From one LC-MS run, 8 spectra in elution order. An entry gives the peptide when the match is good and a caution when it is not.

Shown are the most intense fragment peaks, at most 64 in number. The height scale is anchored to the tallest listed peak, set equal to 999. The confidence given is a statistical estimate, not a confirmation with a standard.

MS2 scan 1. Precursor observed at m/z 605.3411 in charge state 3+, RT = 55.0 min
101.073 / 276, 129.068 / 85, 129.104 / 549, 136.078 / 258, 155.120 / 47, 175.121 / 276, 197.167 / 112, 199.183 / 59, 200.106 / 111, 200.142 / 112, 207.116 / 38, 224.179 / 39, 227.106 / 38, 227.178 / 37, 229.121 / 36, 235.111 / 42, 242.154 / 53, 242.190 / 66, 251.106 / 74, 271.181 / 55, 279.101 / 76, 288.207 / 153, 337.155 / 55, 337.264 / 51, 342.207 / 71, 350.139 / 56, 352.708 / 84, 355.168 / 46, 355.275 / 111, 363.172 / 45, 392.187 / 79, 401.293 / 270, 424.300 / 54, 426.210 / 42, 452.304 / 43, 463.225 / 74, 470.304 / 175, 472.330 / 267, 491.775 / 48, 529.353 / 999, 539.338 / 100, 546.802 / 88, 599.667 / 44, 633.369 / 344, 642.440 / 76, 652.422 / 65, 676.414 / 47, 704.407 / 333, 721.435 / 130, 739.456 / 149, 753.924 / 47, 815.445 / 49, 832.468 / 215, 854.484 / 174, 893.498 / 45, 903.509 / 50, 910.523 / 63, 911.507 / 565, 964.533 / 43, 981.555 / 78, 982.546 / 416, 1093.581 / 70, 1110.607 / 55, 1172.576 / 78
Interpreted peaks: 175.12 -> y1 | 288.21 -> y2 | 401.29 -> y3 | 472.33 -> y4 | 529.35 -> y5 | 642.44 -> y6 | 739.46 -> y7 | 854.48 -> y8 | 911.51 -> y9 | 982.55 -> y10 | 491.78 -> y10(2+) | 1110.61 -> y11 | 242.19 -> b2 | 355.28 -> b3 | 470.30 -> b4 | 633.37 -> b5 | 704.41 -> b6 | 352.71 -> b6(2+) | 832.47 -> b7 | 903.51 -> b8 | 1172.58 -> b11 | 271.18 -> y2-NH3 | 893.50 -> y9-H2O | 964.53 -> y10-H2O | 1093.58 -> y11-NH3 | 546.80 -> y11-H2O(2+) | 224.18 -> b2-H2O | 337.26 -> b3-H2O | 815.45 -> b7-NH3 | 676.41 -> a6 | 599.67 -> precursor-NH3(3+) | 129.07 -> internal-AG | 199.18 -> internal-LL-CO | 200.11 -> internal-AQ | 207.12 -> internal-YA-CO | 227.18 -> internal-LL | 229.12 -> internal-LD | 235.11 -> internal-YA | 242.15 -> internal-IGA | 251.11 -> internal-DY-CO | 279.10 -> internal-DY | 342.21 -> internal-LLD | 350.14 -> internal-DYA | 363.17 -> internal-YAQ | 392.19 -> internal-LDY | 463.23 -> internal-LDYA | 101.07 -> imm Q | 136.08 -> imm Y
Peptide matches:
1. KLLDYAQAGDN[-17.0265]IGALLR | moderate, 75%
2. another sequence or form | very weak, 25%

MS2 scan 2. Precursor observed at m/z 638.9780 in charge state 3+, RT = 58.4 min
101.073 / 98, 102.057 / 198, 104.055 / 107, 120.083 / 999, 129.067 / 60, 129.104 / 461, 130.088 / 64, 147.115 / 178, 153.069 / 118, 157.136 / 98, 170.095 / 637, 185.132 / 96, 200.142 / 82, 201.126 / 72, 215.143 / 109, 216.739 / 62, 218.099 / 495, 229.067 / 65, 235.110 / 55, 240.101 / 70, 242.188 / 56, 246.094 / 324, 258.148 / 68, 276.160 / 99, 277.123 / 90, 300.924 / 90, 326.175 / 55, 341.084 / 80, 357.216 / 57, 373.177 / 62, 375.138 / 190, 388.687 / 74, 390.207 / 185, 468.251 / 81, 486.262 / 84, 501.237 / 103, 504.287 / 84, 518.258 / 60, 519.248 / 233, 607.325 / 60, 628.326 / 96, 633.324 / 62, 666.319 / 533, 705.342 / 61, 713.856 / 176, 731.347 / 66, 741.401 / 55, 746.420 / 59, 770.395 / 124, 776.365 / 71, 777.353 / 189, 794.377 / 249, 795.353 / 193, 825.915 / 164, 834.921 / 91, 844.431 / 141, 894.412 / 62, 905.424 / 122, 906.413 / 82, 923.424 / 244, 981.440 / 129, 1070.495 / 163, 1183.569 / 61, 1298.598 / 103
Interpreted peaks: 147.12 -> y1 | 276.16 -> y2 | 390.21 -> y3 | 519.25 -> y4 | 666.32 -> y5 | 794.38 -> y6 | 923.42 -> y7 | 1070.50 -> y8 | 1183.57 -> y9 | 1298.60 -> y10 | 713.86 -> y11(2+) | 770.40 -> y12(2+) | 834.92 -> y13(2+) | 246.09 -> b2 | 375.14 -> b3 | 731.35 -> b6 | 844.43 -> b7 | 129.10 -> y1-H2O | 130.09 -> y1-NH3 | 258.15 -> y2-H2O | 373.18 -> y3-NH3 | 501.24 -> y4-H2O | 776.37 -> y6-H2O | 777.35 -> y6-NH3 | 388.69 -> y6-H2O(2+) | 705.34 -> y11-NH3(2+) | 825.92 -> y13-H2O(2+) | 229.07 -> b2-NH3 | 218.10 -> a2 | 242.19 -> internal-IK | 277.12 -> internal-FE | 357.22 -> internal-IKD | 486.26 -> internal-EIKD | 504.29 -> internal-KDLF | 101.07 -> imm Q | 102.06 -> imm E | 104.06 -> imm M | 120.08 -> imm F
Peptide matches:
1. NMEIKDLFEQFENEK at M+1 | very strong, 99%
Elemental formula: C84H128N20O29S
Explained intensity: 71%
Bonds covered: 13 of 14
Order not shown by the fragments: N1-M2

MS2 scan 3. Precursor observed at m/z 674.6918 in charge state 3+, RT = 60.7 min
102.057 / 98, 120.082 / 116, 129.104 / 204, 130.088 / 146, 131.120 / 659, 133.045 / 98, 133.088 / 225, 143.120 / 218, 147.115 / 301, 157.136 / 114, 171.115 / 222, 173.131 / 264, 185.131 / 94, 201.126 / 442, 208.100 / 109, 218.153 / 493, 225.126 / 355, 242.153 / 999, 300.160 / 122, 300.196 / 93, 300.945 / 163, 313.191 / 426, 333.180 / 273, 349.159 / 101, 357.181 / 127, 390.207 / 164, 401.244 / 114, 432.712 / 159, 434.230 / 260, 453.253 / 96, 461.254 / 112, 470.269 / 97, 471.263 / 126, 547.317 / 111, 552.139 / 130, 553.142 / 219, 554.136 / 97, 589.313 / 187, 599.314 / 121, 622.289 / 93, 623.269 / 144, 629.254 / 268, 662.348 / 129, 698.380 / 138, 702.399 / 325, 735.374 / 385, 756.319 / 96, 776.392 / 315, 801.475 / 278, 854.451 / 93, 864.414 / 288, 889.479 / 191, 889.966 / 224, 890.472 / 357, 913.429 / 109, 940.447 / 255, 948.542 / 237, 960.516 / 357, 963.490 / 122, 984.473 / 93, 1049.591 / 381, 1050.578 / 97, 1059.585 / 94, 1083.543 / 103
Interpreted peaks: 147.12 -> y1 | 218.15 -> y2 | 333.18 -> y3 | 434.23 -> y4 | 547.32 -> y5 | 662.35 -> y6 | 776.39 -> y7 | 889.48 -> y8 | 960.52 -> y9 | 1059.59 -> y10 | 242.15 -> b2 | 313.19 -> b3 | 622.29 -> b6 | 735.37 -> b7 | 864.41 -> b8 | 963.49 -> b9 | 129.10 -> y1-H2O | 130.09 -> y1-NH3 | 201.13 -> y2-NH3 | 225.13 -> b2-NH3 | 143.12 -> internal-AV-CO | 157.14 -> internal-AI-CO | 171.12 -> internal-AV | 185.13 -> internal-AI | 300.16 -> internal-GIE | 102.06 -> imm E
Peptide matches:
1. IQAVEGIEVVAINDLTDAK with an aluminium ion in place of three protons (+23.958 Da); the site is not settled | strong, 90%
Species: Carnobacterium divergens

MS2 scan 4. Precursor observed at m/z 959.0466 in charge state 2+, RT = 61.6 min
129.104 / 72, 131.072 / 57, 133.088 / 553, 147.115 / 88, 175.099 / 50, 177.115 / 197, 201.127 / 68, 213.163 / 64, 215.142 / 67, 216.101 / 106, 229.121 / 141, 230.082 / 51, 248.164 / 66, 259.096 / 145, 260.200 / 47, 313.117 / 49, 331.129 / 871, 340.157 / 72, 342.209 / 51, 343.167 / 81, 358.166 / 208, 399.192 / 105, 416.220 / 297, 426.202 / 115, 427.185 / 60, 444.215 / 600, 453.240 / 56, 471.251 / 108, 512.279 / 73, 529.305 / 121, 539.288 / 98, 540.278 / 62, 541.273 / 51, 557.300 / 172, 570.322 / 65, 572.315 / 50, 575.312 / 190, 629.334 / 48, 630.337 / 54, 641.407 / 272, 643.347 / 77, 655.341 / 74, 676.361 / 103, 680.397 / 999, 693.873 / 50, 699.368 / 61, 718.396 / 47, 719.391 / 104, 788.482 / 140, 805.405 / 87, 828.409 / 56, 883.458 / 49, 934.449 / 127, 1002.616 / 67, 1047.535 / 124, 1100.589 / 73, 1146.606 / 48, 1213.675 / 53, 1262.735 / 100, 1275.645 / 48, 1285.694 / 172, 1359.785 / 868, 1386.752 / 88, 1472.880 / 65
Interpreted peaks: 147.12 -> y1 | 260.20 -> y2 | 641.41 -> y6 | 788.48 -> y7 | 1002.62 -> y9 | 1262.74 -> y11 | 1359.79 -> y12 | 680.40 -> y12(2+) | 1472.88 -> y13 | 216.10 -> b2 | 331.13 -> b3 | 444.22 -> b4 | 557.30 -> b5 | 129.10 -> y1-H2O | 313.12 -> b3-H2O | 426.20 -> b4-H2O | 427.19 -> b4-NH3 | 539.29 -> b5-H2O | 540.28 -> b5-NH3 | 416.22 -> a4 | 529.31 -> a5 | 201.13 -> internal-N[+0.9840]I-CO | 213.16 -> internal-VL | 215.14 -> internal-TI | 229.12 -> internal-N[+0.9840]I | 230.08 -> internal-NN[+0.9840] | 342.21 -> internal-N[+0.9840]IL | 343.17 -> internal-NN[+0.9840]I | 572.32 -> internal-PPYTI | 719.39 -> internal-PPYTIF
Peptide matches:
1. TNN[+0.9840]ILPPYTIFPGQVLK at M+1 | moderate, 70%
2. TN[+0.9840]NILPPYTIFPGQVLK at M+1 | very weak, 20%
Species: Carnobacterium divergens

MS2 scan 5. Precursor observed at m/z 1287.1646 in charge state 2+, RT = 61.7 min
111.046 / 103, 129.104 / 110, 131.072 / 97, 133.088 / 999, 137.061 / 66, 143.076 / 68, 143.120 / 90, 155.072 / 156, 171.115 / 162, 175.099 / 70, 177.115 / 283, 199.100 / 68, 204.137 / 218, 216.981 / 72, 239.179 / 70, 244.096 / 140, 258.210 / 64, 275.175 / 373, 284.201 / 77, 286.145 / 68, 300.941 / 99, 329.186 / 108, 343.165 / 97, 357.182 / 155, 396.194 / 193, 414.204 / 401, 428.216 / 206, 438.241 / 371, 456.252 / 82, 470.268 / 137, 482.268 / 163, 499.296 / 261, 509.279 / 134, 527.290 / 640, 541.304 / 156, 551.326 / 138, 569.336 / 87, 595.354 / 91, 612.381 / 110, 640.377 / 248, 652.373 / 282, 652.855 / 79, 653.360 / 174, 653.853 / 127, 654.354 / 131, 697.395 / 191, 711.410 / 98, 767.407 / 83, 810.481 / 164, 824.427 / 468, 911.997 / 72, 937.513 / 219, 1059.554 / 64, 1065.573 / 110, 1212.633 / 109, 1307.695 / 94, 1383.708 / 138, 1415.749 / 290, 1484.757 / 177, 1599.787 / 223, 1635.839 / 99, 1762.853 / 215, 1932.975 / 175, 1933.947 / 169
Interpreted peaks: 204.14 -> y2 | 275.18 -> y3 | 438.24 -> y4 | 551.33 -> y5 | 652.37 -> y6 | 767.41 -> y7 | 824.43 -> y8 | 937.51 -> y9 | 1065.57 -> y10 | 1212.63 -> y11 | 1383.71 -> y13 | 1484.76 -> y14 | 1599.79 -> y15 | 1762.85 -> y16 | 1932.98 -> y18 | 171.12 -> b2 | 414.20 -> b5 | 527.29 -> b6 | 640.38 -> b7 | 697.40 -> b8 | 810.48 -> b9 | 129.10 -> y1-H2O | 396.19 -> b5-H2O | 509.28 -> b6-H2O | 143.12 -> a2 | 499.30 -> a6 | 612.38 -> a7 | 244.10 -> internal-AGD | 284.20 -> internal-IIG | 286.15 -> internal-GDI | 343.17 -> internal-VAGD | 357.18 -> internal-AGDI
Peptide matches:
1. AVAGDIIGLYDTGNFQIGDTLYAGK at M+1 | very strong, 99%
Elemental formula: C116H178N28O38
Explained intensity: 58%
Bonds covered: 19 of 24
Species: Carnobacterium divergens
Order not shown by the fragments: A1-V2, A3-D5, G13-N14, G24-K25

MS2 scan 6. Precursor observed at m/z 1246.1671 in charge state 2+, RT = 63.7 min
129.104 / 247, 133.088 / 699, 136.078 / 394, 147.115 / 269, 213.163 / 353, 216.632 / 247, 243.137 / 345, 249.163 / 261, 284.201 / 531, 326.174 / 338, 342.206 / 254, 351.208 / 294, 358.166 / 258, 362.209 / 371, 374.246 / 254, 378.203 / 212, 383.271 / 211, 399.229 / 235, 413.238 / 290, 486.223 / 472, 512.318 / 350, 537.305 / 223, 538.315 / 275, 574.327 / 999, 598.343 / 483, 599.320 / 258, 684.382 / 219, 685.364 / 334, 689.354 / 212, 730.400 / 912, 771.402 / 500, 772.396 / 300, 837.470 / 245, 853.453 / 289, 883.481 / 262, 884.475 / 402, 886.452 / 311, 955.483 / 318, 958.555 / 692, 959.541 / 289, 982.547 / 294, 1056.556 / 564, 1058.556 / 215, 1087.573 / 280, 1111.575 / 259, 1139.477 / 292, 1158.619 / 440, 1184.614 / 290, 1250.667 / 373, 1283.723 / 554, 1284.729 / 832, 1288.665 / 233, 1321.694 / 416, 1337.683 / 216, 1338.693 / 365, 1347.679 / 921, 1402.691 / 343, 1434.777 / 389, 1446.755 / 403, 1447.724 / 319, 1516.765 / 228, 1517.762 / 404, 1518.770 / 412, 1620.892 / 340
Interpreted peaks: 147.12 -> y1 | 362.21 -> y4 | 958.56 -> y9 | 1250.67 -> y11 | 1321.69 -> y12 | 1434.78 -> y13 | 1620.89 -> y15 | 685.36 -> b7 | 772.40 -> b8 | 129.10 -> y1-H2O | 730.40 -> y7-H2O | 853.45 -> b9-H2O | 1516.77 -> b15-NH3 | 136.08 -> imm Y | 1517.76 -> b15-NH3 isotope | 1518.77 -> b15-NH3 2nd isotope
Peptide matches:
1. GLSAEQVSVSVLAYEPIW[+15.9949]AIGTGK | very weak, 35%
2. another sequence or form | moderate, 65%

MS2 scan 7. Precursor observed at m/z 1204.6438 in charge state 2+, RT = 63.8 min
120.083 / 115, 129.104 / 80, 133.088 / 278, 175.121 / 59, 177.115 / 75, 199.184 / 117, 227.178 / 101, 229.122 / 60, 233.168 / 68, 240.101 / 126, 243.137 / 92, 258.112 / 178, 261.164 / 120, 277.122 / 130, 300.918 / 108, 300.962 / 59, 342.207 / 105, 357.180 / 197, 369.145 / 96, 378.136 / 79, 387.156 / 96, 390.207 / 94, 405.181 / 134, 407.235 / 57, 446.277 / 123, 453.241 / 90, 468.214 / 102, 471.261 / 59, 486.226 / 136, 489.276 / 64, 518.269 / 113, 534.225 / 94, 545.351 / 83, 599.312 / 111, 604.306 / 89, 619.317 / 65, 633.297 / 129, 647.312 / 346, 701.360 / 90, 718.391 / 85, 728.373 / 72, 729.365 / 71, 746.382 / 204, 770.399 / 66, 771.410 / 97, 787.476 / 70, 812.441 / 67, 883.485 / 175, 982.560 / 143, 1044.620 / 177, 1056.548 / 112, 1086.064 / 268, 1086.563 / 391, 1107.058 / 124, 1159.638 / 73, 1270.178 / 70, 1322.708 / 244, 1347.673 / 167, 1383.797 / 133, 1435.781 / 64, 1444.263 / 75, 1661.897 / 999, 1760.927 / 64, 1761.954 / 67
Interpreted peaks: 175.12 -> y1 | 446.28 -> y4 | 545.35 -> y5 | 787.48 -> y7 | 1044.62 -> y10 | 1159.64 -> y11 | 1322.71 -> y12 | 1661.90 -> y15 | 261.16 -> b2 | 390.21 -> b3 | 518.27 -> b4 | 647.31 -> b5 | 746.38 -> b6 | 728.37 -> b6-H2O | 233.17 -> a2 | 619.32 -> a5 | 718.39 -> a6 | 342.21 -> internal-VEI | 357.18 -> internal-QEV | 369.15 -> internal-EQE-H2O | 387.16 -> internal-EQE | 405.18 -> internal-FEQ | 486.23 -> internal-EQEV | 534.23 -> internal-FEQE | 120.08 -> imm F
Peptide matches:
1. LFEQEVPEIYDGTVEIVSIAR at M+1 | very strong, 99%
Elemental formula: C109H171N25O36
Explained intensity: 47%
Bonds covered: 12 of 20
Order not shown by the fragments: L1-F2, P7-I9, G12-V14, E15-I16, S18-A20

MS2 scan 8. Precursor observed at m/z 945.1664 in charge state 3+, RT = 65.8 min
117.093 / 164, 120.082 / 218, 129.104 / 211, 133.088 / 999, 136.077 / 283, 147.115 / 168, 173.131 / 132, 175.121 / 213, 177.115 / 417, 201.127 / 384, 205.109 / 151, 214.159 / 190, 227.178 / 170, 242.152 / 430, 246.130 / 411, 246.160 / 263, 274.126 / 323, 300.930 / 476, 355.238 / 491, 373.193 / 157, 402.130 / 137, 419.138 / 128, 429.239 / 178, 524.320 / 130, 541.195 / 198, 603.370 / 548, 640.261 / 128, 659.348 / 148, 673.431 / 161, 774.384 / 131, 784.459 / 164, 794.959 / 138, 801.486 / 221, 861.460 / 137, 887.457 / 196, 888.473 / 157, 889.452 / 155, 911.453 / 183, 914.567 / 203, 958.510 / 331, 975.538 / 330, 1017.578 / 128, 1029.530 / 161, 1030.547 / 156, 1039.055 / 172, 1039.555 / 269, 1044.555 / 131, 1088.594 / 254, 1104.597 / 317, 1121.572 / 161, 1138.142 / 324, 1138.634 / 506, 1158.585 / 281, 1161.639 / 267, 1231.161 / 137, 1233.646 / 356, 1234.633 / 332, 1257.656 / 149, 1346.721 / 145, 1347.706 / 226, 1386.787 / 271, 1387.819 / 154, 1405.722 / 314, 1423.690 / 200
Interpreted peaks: 147.12 -> y1 | 673.43 -> y7 | 801.49 -> y8 | 914.57 -> y9 | 1386.79 -> y13 | 1039.06 -> y19(2+) | 1088.59 -> y20(2+) | 1138.14 -> y21(2+) | 402.13 -> b4 | 129.10 -> y1-H2O | 784.46 -> y8-NH3 | 1030.55 -> y19-NH3(2+) | 541.20 -> b6-NH3 | 640.26 -> b7-NH3 | 120.08 -> imm F | 1039.56 -> y19(2+) isotope | 1138.63 -> y21(2+) isotope
Peptide matches:
1. DGNDGVVVM[+15.9949]ANEKTPFDILQTAGAILK at M+1 | strong, 85%
2. another sequence or form | very weak, 15%
Elemental formula: C123H202N32O42S
Explained intensity: 24%
Bonds covered: 9 of 26
Order not shown by the fragments: D1-D4, G5-V6, M9-T14, P15-I18, T21-L26

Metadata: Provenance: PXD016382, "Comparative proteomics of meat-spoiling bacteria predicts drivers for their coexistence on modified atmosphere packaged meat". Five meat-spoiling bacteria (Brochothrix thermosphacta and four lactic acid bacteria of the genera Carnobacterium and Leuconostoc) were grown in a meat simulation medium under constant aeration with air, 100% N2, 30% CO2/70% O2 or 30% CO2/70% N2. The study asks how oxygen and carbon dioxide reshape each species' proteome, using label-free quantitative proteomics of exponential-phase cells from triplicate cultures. The sample: material: bacterial cells; medium: meat simulation medium; time: exponential growth phase. Protein digestion was performed with trypsin. Instrument = Q Exactive HF-X; fragmentation = HCD.